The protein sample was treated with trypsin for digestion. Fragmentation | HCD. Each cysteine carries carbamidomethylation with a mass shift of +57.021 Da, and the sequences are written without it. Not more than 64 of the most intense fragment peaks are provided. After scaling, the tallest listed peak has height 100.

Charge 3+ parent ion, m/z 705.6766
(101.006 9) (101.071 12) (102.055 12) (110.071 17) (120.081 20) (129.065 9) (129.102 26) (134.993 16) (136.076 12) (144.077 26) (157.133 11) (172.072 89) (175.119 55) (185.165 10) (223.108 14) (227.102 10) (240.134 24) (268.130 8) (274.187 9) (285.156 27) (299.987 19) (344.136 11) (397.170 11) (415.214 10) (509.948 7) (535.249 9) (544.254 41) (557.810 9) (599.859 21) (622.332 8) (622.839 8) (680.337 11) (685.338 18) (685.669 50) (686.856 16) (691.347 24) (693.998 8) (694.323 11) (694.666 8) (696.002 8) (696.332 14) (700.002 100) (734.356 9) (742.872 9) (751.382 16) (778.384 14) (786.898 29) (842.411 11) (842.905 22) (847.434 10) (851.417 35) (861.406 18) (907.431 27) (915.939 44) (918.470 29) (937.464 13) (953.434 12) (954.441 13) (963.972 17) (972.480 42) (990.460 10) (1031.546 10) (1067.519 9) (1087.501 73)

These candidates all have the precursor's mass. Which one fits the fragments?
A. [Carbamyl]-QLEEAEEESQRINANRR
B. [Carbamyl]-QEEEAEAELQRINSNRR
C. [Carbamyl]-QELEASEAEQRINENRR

[Carbamyl]-QLEEAEEESQRINANRR (A).

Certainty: 99%
Annotation: 175.119 = y1, 557.810 = y9++, 622.332 = y10++, 686.856 = y11++, 751.382 = y12++, 786.898 = y13++, 851.417 = y14++, 915.939 = y15++, 972.480 = y16++, 172.072 = b1, 285.156 = b2, 778.384 = y13-NH3++, 842.411 = y14-H2O++, 842.905 = y14-NH3++, 907.431 = y15-NH3++, 963.972 = y16-NH3++, 268.130 = b2-NH3, 397.170 = b3-NH3, 144.077 = a1, 700.002 = parent-NH3+++, 101.071 = immonium Q, 102.055 = immonium E, 622.839 = y10++ M+1